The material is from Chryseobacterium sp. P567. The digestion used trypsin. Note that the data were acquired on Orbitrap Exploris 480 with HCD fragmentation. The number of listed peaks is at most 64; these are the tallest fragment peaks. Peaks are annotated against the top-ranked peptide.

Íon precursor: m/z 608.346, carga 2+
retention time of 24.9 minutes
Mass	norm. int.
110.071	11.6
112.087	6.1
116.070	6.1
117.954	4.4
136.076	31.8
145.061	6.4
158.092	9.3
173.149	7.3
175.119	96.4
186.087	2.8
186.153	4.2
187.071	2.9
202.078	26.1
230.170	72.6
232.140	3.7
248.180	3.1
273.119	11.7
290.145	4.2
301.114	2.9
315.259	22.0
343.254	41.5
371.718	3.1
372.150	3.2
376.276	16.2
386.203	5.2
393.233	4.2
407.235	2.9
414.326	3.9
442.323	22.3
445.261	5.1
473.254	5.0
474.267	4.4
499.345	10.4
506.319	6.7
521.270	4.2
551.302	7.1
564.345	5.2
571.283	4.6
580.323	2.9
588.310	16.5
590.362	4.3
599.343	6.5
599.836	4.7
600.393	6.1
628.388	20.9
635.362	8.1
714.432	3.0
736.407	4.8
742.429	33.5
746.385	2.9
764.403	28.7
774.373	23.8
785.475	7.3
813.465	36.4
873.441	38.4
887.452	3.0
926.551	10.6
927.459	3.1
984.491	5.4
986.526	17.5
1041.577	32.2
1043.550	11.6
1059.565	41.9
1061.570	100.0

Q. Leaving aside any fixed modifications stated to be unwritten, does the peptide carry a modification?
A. Yes, the peptide bears a TMT 6/10/11-plex tag on the N-terminus.

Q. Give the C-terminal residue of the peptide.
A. R (arginine).

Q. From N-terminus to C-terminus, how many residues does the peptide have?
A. Number of residues: 9.

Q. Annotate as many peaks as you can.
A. 175.12 (y1), 290.15 (y2), 474.27 (y4), 588.31 (y5), 774.37 (y7), 873.44 (y8), 343.25 (b1), 442.32 (b2), 499.35 (b3), 628.39 (b4), 742.43 (b5), 813.47 (b6), 926.55 (b7), 1041.58 (b8), 158.09 (y1-NH3), 273.12 (y2-NH3), 386.20 (y3-NH3), 571.28 (y5-NH3), 315.26 (a1), 414.33 (a2), 600.39 (a4), 714.43 (a5), 785.48 (a6), 599.34 (precursor-H2O 2+), 599.84 (precursor-NH3 2+), 186.09 (NA internal), 187.07 (GE internal), 301.11 (GEN internal), 372.15 (GENA internal), 112.09 (immonium R-NH3), 230.17 (tag ion)

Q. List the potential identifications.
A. (+229.16)-LVGENALDR
Reliability: 0.99